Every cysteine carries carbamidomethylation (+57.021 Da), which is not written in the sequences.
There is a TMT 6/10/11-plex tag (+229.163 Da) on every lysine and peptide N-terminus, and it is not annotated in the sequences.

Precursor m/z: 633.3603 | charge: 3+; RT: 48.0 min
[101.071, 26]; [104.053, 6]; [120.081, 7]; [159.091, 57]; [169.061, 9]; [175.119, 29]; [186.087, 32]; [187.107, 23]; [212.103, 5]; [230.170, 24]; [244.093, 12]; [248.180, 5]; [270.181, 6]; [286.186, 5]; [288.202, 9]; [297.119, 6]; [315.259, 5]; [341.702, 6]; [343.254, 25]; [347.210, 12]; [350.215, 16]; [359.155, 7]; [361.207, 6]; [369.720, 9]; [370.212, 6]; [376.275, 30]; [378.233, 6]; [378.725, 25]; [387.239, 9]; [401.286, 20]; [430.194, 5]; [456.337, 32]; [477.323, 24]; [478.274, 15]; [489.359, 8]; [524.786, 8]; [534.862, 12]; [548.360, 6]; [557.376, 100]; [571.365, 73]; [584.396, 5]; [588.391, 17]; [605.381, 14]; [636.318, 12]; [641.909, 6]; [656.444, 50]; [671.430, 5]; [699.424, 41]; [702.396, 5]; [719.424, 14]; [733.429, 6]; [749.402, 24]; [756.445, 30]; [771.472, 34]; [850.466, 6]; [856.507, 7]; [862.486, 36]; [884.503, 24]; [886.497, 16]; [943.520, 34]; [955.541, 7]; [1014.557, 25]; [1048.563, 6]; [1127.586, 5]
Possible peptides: {"ILDQGQAGDN[Deamidated]VGVLLR": "confident, 99%"}
Bonds covered: 14 of 15
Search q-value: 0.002
Neutral mass: 1897.059 Da
Identified fragments: 557.38 -> y5+ | 571.37 -> b3+ | 656.44 -> y6+ | 699.42 -> b4+ | 943.52 -> y9+ | 771.47 -> y7+ | 456.34 -> b2+ | 186.09 -> int(QG) | 756.45 -> b5+ | 175.12 -> y1+ | 101.07 -> immonium Q | 343.25 -> b1+ | 1014.56 -> y10+ | 230.17 -> whole tag | 884.50 -> b6+ | 401.29 -> y3+ | 886.50 -> y8+ | 244.09 -> int(DQ) | 288.20 -> y2+ | 856.51 -> a6+ | 955.54 -> b7+ | 270.18 -> int(GVL) | 315.26 -> a1+ | 671.43 -> a4+ | 1127.59 -> b9+

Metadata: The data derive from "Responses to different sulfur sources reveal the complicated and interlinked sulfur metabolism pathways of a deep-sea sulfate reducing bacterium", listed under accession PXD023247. Sample: Oceanidesulfovibrio marinus. The sample: run type: fraction series; strain: CS1; material: cells. Protein digestion was performed with trypsin. Note that the data were acquired on Q Exactive Plus with HCD fragmentation.